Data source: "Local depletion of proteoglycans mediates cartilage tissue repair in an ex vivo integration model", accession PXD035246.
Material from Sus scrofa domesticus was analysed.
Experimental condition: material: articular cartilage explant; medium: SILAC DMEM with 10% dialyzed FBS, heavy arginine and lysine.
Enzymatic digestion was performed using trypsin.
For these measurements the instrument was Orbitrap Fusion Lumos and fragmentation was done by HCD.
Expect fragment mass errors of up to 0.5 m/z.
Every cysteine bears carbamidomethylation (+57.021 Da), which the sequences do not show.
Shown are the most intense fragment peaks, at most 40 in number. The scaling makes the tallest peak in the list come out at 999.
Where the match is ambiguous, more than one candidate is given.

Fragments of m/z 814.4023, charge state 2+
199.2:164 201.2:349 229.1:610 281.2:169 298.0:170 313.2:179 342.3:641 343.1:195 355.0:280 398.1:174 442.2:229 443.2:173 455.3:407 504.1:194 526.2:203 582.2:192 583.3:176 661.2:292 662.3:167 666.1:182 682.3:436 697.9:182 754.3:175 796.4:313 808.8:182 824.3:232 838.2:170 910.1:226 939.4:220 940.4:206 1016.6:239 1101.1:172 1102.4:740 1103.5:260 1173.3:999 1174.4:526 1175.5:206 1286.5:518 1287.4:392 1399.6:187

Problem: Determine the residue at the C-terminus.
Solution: K (lysine).

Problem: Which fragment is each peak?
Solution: y9+ 1173.3, y8+ 1102.4, b3+ 342.3, b2+ 229.1, y9+ isotope 1174.4, y10+ 1286.5, b4+ 455.3, y10+ isotope 1287.4, a2+ 201.2, y5+ 661.2, y8+ isotope 1103.5, a7+ 824.3, y7+ 939.4, b5+ 526.2, y11+ 1399.6, y5+ isotope 662.3

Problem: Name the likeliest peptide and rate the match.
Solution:
1) DLLLAYYDVDYEK[Label:13C(6)15N(2)], 99%

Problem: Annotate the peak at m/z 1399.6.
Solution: m/z 1399.6 is y11+: the last 11 residues (LLAYYDVDYEK), charge 1+.